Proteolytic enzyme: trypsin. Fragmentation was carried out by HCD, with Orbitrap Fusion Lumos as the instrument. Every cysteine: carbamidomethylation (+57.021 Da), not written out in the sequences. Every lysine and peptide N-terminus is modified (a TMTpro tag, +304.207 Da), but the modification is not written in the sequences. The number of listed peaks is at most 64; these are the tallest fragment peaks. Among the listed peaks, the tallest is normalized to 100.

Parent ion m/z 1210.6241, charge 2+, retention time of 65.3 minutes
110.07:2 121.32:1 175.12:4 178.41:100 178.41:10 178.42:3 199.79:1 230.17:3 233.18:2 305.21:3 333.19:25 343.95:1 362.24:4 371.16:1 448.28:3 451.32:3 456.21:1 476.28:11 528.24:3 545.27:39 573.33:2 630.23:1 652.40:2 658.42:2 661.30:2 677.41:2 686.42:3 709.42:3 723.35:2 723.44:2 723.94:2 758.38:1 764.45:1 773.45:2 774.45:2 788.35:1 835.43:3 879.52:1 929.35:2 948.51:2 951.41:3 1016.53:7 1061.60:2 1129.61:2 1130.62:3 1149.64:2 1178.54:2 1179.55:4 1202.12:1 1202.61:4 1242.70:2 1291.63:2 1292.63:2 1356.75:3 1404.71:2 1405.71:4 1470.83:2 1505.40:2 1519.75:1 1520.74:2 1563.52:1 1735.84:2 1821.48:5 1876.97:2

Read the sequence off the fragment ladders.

Precursor neutral mass is 2419.234 Da (m/z 1210.6241, charge state 2+).

Take water plus a proton (19.018) as the start and read the y series from the C-terminus:
y1 175.12: +156.10 = R
y3 333.19: +158.07 = a gap that fits A + S, or G + T (order open)
y5 545.27: +212.08 = a gap that fits D + P (order open)
y7 788.35: +243.08 = a gap that fits D + Q, or E + N (order open)
y8 951.41: +163.06 = Y
y10 1178.54: +227.13 = a gap that fits A + R, or L/I + N, or Q + V (order open)
y11 1291.63: +113.09 = L/I
y12 1404.71: +113.08 = L/I
y13 1519.75: +115.04 = D
Interval from the last y ion to the full peptide (MH+): 900.49 = a gap (residues unknown)

b ladder from the N-terminus, baseline proton = 1.007:
b1 362.24: +361.23 = G with the terminal +304.21
b2 476.28: +114.04 = N
b3 573.33: +97.05 = P
b4 686.42: +113.09 = L/I
b5 773.45: +87.03 = S
b7 1016.53: +243.08 = a gap that fits D + Q, or E + N (order open)
b8 1129.61: +113.08 = L/I
b9 1242.70: +113.09 = L/I
b10 1356.75: +114.05 = N

b 773.45 plus y 1519.75 differs from the neutral mass plus two protons by 128.05 = Q
b 1356.75 plus y 951.41 differs from the neutral mass plus two protons by 113.09 = L/I

The steps fix GNPLSQDLLNLY<243.08><212.08><158.07>R, where a mass stands for residues that they leave open. L is written for L/I.

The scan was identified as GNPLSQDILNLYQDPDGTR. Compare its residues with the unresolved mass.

243.08: QD, 243.086 by calculation
212.08: PD, 212.080 by calculation
158.07: GT, 158.069 by calculation
Calculated mass 2419.230 Da; observed 2419.234 Da.

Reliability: 99%
Annotation:
y1	175.12
y3	333.19
y5	545.27
y7	788.35
y8	951.41
y10	1178.54
y11	1291.63
y12	1404.71
y13	1519.75
b1	362.24
b2	476.28
b3	573.33
b4	686.42
b5	773.45
b7	1016.53
b8	1129.61
b9	1242.70
b10	1356.75
y5-NH3	528.24
a2	448.28
a4	658.42
prec-NH3 2+	1202.12
int PDGT	371.16
whole tag	305.21
b8 M+1	1130.62
y11 M+1	1292.63
y13 M+1	1520.74